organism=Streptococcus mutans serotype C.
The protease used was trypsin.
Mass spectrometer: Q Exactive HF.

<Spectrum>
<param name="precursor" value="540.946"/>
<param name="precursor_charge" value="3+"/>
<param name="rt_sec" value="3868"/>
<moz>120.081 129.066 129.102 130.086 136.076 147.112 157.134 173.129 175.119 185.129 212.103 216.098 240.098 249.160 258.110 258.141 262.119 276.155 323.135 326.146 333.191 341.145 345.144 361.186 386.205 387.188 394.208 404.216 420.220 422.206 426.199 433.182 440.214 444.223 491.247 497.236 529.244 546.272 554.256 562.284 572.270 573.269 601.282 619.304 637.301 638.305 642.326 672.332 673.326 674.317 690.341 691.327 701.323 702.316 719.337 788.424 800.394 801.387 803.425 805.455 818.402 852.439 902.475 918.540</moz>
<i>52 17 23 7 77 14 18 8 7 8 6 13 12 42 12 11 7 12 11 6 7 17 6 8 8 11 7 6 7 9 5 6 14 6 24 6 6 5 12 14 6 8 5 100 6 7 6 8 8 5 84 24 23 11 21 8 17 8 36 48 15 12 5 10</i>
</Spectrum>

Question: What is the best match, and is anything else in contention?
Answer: EQTVGGFVLAGASQEK
Confidence: high

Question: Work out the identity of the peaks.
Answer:
y_1+	147.112
y_2+	276.155
y_3+	404.216
y_4+	491.247
y_5+	562.284
y_6+	619.304
y_7+	690.341
y_8+	803.425
b_2+	258.110
b_6+	572.270
b_7+	719.337
b_8+	818.402
y_1-H2O+	129.102
y_1-NH3+	130.086
y_2-H2O+	258.141
y_3-H2O+	386.205
y_3-NH3+	387.188
y_7-H2O+	672.332
y_7-NH3+	673.326
b_2-H2O+	240.098
b_3-H2O+	341.145
b_4-H2O+	440.214
b_5-H2O+	497.236
b_6-H2O+	554.256
b_7-H2O+	701.323
b_7-NH3+	702.316
b_8-H2O+	800.394
b_8-NH3+	801.387
int. AG	129.066
int. LA-CO	157.134
int. LA	185.129
int. SQ	216.098
int. GGF	262.119
int. VGGF	361.186
imm. F	120.081

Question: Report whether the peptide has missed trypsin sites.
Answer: There are none.

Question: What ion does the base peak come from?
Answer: The ion at m/z 619.304 is y_6+, corresponding to the last 6 residues (GASQEK), charge 1+.

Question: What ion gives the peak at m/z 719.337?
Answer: The ion b_7+ gives the peak at m/z 719.337; it corresponds to the first 7 residues (EQTVGGF), charge 1+.

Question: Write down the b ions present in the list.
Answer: b2, b6, b7 and b8.